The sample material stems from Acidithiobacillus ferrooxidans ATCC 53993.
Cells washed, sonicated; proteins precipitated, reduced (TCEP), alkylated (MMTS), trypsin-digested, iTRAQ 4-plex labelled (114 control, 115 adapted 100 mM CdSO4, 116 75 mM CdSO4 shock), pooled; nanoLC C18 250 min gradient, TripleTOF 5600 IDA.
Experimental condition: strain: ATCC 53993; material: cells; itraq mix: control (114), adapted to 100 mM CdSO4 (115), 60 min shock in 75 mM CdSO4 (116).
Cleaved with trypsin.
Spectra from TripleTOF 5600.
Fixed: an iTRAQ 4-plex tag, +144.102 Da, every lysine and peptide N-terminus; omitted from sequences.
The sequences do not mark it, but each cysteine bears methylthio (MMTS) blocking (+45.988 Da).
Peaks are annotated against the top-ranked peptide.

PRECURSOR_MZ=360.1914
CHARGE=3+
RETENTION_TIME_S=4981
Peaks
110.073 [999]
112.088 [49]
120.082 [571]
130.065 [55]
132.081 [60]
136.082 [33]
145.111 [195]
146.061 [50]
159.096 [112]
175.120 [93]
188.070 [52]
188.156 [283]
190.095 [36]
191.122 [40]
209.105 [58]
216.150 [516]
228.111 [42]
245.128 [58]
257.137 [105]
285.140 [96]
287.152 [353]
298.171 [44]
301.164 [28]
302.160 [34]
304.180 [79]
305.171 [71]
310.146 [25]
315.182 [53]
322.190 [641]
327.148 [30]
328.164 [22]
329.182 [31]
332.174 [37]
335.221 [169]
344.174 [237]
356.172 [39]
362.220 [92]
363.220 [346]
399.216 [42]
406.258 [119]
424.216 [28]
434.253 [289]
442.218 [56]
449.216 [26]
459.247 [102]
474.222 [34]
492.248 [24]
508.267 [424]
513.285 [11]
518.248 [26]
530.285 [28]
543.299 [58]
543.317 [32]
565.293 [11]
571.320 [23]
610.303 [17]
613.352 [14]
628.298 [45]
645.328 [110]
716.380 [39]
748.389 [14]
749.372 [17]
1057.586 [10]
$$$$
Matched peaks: 508.267 -> y(3) | 645.328 -> y(4) | 716.380 -> y(5) | 216.150 -> b(1) | 363.220 -> b(2) | 434.253 -> b(3) | 571.320 -> b(4) | 344.174 -> y(2)-17 | 628.298 -> y(4)-17 | 188.156 -> a(1) | 335.221 -> a(2) | 406.258 -> a(3) | 543.317 -> a(4) | 209.105 -> int AH | 285.140 -> int HF | 304.180 -> int FR | 356.172 -> int FAH | 110.073 -> imm. H | 112.088 -> imm. R-17 | 120.082 -> imm. F | 159.096 -> imm. W | 145.111 -> intact tag
ID: AFAHFRW, probability 0.80; alternatively another sequence or form, probability 0.20
Precursor neutral mass: 1077.552 Da